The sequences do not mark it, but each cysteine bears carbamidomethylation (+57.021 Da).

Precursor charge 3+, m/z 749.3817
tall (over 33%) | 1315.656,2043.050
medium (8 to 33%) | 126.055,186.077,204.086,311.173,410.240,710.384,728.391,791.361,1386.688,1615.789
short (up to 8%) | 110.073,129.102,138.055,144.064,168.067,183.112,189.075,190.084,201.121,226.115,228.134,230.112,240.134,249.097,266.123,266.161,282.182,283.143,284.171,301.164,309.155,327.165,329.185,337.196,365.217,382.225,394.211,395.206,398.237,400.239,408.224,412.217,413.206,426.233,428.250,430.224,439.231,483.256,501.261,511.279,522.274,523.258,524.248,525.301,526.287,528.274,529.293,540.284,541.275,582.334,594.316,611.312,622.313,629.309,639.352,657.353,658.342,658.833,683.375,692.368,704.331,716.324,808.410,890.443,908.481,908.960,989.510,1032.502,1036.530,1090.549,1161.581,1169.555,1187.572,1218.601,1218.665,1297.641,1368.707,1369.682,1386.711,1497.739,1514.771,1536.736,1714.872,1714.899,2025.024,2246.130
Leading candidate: GAVTVTQAPGATVVSYQEHK plus O-linked sugar of composition HexNAc1 (+203.079 Da), site not determined
Estimated confidence: high, 90%
Peak labels: 110.073 [Imm-H], 129.102 [y1-H2O], 138.055 [oxonium HexNAc fragment], 144.064 [oxonium HexNAc fragment], 168.067 [oxonium HexNAc-2H2O], 183.112 [int VT-H2O], 186.077 [oxonium HexNAc-H2O], 201.121 [int VT], 204.086 [oxonium HexNAc], 228.134 [b3], 230.112 [int TQ], 266.161 [y2-H2O], 284.171 [y2], 311.173 [b4-H2O], 327.165 [int PGAT], 329.185 [b4], 395.206 [y3-H2O], 410.240 [b5-H2O], 426.233 [int PGATV], 428.250 [b5], 511.279 [b6-H2O], 523.258 [y4-H2O], 524.248 [y4-NH3], 525.301 [int PGATVV], 529.293 [b6], 541.275 [y4], 639.352 [b7-H2O], 657.353 [b7], 658.342 [y12 2+], 704.331 [y5], 710.384 [b8-H2O], 728.391 [b8], 791.361 [y6], 808.410 [y15 2+], 890.443 [y7], 908.481 [y17 2+], 989.510 [y8], 1036.530 [b12-H2O], 1090.549 [y9], 1161.581 [y10], 1218.601 [y11], 1297.641 [y12-H2O], 1315.656 [y12], 1368.707 [y13-H2O], 1369.682 [y13-NH3], 1386.711 [y13], 1497.739 [y14-NH3], 1514.771 [y14], 1615.789 [y15], 1714.872 [y16], 2043.050 [Y0], 2246.130 [Y1]

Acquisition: Sample details: organism: Hordeum vulgare; strain: Golden Promise; material: embryo; extract: phosphopeptide enrichment (HAMMOC, titania). The protein sample was treated with trypsin for digestion. Recorded on TripleTOF 5600.